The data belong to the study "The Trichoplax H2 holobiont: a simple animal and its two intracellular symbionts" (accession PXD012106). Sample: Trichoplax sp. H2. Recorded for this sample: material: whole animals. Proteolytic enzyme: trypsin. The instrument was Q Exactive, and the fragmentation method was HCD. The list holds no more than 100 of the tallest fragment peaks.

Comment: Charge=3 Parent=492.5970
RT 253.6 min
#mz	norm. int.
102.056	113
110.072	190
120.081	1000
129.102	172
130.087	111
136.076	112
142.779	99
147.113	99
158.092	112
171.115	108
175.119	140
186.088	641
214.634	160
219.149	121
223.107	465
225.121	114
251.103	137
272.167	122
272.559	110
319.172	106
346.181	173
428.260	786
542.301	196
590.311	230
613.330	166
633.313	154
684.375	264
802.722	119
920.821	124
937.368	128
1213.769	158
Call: ANVFNFVAANPVGR
Estimated confidence: probable
Molecular formula: C67H102N20O18
Monoisotopic mass: 1474.7681 Da
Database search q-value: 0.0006
Neutral mass: 1474.769 Da
Interpreted peaks: 175.119 y1; 428.260 y4; 214.634 y4++; 542.301 y5; 613.330 y6; 684.375 y7; 186.088 b2; 158.092 a2; 120.081 imm F